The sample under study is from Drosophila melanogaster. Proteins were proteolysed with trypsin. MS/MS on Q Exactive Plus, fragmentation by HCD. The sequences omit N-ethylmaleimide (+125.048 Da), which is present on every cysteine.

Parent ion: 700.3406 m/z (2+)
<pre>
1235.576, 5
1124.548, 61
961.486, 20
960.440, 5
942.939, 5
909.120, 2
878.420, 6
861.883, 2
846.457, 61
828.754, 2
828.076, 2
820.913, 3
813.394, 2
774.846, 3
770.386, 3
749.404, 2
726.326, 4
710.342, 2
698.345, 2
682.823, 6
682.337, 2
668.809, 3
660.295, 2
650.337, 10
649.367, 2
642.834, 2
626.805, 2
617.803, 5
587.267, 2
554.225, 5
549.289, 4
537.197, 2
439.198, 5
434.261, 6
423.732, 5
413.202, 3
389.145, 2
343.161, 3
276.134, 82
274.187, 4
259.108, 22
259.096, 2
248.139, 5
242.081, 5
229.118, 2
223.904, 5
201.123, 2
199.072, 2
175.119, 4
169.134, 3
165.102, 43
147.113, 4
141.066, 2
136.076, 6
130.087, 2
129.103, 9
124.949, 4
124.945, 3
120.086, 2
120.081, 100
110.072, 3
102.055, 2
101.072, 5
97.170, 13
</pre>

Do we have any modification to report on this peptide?
Nope.

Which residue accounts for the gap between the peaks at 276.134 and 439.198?
Observed 163.064, residue mass 163.063, matched to tyrosine (Y).

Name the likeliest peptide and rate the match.
FQYDPVTDSSIK, 99%

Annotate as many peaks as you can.
  101.072 imm(Q)
  120.081 imm(F)
  129.103 y1-H2O
  130.087 y1-NH3
  136.076 imm(Y)
  147.113 y1
  201.123 VT internal
  248.139 a2
  259.108 b2-NH3
  276.134 b2
  413.202 DPVT internal
  423.732 y8(2+)
  434.261 y4
  439.198 b3
  537.197 b4-NH3
  549.289 y5
  554.225 b4
  587.267 PVTDSS internal
  617.803 y11-H2O(2+)
  626.805 y11(2+)
  650.337 y6
  749.404 y7
  846.457 y8
  961.486 y9
  1124.548 y10